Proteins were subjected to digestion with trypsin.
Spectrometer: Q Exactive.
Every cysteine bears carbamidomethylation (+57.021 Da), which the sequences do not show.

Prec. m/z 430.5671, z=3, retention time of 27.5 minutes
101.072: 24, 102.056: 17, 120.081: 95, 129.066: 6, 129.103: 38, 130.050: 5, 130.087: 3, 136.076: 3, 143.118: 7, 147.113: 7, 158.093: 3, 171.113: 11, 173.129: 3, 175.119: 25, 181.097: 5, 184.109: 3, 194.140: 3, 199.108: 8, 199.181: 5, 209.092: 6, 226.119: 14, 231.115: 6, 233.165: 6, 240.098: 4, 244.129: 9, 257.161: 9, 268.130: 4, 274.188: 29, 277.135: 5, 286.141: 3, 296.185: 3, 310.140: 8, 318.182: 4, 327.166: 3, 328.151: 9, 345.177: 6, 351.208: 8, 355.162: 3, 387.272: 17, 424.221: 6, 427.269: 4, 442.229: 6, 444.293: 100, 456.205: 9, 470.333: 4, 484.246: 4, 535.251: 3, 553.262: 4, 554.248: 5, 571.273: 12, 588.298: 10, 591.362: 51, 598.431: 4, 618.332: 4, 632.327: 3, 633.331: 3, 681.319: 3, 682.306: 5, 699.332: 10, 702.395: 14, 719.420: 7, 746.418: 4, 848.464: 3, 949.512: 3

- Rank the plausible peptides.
  DKPTEQFGLVR
P(correct): 0.98
Next best: nothing close

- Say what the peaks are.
  * 101.072 = imm Q
* 102.056 = imm E
* 120.081 = imm F
* 143.118 = int GL-28
* 158.093 = y1-17
* 171.113 = int GL
* 175.119 = y1
* 181.097 = int PT-18
* 194.140 = y3^2
* 199.108 = int PT
* 226.119 = b2-18
* 244.129 = b2
* 257.161 = y2-17
* 274.188 = y2
* 277.135 = b5-18^2
* 286.141 = b5^2
* 296.185 = y5^2
* 310.140 = int PTE-18
* 318.182 = int FGL
* 328.151 = int PTE
* 387.272 = y3
* 424.221 = b4-18
* 427.269 = y4-17
* 442.229 = b4
* 444.293 = y4
* 456.205 = int PTEQ
* 553.262 = b5-18
* 554.248 = b5-17
* 571.273 = b5
* 591.362 = y5
* 681.319 = b6-18
* 682.306 = b6-17
* 699.332 = b6
* 702.395 = y6-17
* 719.420 = y6
* 848.464 = y7
* 949.512 = y8

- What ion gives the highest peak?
  You are looking at y4 at m/z 444.293, which corresponds to the last 4 residues (GLVR), charge 1+.

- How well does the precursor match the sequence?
  The m/z should be 430.5665 in theory, so the error is +1.5 ppm.

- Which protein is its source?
  2',3'-cyclic-nucleotide 2'-phosphodiesterase/3'-nucleotidase (GPY51_09565, A0A6L9JI84), residues 46 to 56.